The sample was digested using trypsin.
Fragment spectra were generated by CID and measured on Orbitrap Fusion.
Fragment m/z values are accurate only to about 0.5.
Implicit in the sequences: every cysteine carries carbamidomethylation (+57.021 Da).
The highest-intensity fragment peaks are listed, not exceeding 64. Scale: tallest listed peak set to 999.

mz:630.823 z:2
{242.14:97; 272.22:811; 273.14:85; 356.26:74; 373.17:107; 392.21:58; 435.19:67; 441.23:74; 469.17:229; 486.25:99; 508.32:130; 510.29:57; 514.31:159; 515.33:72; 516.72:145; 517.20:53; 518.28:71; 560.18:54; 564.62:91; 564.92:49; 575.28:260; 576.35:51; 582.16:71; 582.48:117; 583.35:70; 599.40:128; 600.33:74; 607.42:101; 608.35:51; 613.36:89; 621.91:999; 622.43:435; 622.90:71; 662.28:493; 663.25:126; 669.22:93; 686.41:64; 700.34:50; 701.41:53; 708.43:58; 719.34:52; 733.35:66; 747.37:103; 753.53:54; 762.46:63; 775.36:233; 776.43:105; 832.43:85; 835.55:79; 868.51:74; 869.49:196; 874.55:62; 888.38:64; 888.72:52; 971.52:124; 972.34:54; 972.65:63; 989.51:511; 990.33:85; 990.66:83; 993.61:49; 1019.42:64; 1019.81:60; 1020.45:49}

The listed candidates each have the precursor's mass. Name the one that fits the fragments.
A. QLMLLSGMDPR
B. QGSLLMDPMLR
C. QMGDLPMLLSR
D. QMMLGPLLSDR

A fits best. A count of matched b and y ions gives 15 for A, 3 for B, 0 for C and 2 for D.

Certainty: confident
Ions assigned:
  242.14 b2
  272.22 y2
  356.26 b3-NH3
  373.17 b3
  469.17 b4-NH3
  486.25 b4
  510.29 y9++
  518.28 y4
  575.28 y5
  576.35 y5 13C
  599.40 b5
  621.91 p-H2O++
  662.28 y6
  663.25 y6 13C
  686.41 b6
  775.36 y7
  776.43 y7 13C
  874.55 b8
  888.38 y8
  971.52 b9-H2O
  972.34 b9-H2O 13C
  989.51 b9
  990.33 b9 13C
  1019.42 y9